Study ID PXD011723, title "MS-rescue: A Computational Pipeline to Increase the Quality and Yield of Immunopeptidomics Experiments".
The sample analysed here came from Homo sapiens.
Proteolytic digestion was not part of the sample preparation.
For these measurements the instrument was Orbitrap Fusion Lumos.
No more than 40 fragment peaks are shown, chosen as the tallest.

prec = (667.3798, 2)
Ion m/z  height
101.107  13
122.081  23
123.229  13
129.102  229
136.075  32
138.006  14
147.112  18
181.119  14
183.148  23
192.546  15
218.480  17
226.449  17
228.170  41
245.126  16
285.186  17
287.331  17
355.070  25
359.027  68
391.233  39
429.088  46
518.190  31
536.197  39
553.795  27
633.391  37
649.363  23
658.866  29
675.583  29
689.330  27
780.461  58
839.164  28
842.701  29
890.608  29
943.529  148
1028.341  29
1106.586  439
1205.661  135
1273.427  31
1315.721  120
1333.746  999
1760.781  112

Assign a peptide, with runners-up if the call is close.
KVYYFSKGTLK [confident]

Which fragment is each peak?
  101.107 a1
  129.102 y1-H2O
  136.075 Imm-Y
  147.112 y1
  228.170 b2
  391.233 b3
  553.795 y9²⁺
  633.391 y6
  658.866 prec-NH3²⁺
  780.461 y7
  943.529 y8
  1106.586 y9
  1205.661 y10
  1333.746 prec

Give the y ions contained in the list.
y1, y6, y7, y8, y9 and y10.